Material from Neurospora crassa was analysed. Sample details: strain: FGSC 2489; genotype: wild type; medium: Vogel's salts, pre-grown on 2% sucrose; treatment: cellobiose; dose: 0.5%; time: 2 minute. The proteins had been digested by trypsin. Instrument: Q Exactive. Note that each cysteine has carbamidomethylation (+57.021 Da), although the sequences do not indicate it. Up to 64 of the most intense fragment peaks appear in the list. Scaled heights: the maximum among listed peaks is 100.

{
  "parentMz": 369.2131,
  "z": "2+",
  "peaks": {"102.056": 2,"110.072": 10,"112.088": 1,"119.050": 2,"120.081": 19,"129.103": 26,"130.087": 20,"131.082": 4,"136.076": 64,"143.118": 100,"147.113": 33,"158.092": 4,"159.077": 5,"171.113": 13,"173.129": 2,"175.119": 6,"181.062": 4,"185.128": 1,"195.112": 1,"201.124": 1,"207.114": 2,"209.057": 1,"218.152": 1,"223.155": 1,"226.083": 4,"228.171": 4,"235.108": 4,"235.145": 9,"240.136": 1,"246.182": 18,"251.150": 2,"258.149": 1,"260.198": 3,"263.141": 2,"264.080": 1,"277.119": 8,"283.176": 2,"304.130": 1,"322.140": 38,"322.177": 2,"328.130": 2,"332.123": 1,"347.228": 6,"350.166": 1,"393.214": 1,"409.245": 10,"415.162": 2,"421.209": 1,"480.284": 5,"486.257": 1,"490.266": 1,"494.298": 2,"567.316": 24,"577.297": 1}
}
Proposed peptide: GLSAYVK
Probability correct: 0.98
Runners-up: none in contention
Modifications: none; Molecular formula: C34H56N8O10; Precursor mass error: -0.4 ppm; Share of listed intensity explained: 81%; Bonds covered: 5 of 6; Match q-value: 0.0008; Source protein: F-actin-capping protein subunit alpha (fac-1, Q9P5K9); Position in protein: 118-124; Taxon: Neurospora crassa; Observed mass: 736.412 Da; Order not fixed by the main ion series: G1-L2
Ions assigned:
143.12	a2
136.08	imm(Y)
322.14	int SAY
147.11	y1
129.10	y1-H2O
567.32	y5
130.09	y1-NH3
246.18	y2
171.11	b2
409.25	y3
235.15	int YV-CO
480.28	y4
159.08	int SA
131.08	int SA-CO
235.11	int AY
228.17	y2-H2O
207.11	int AY-CO
173.13	int LS-CO
263.14	int YV
304.13	int SAY-H2O
258.15	b3
421.21	int SAYV
201.12	int LS
240.14	b3-H2O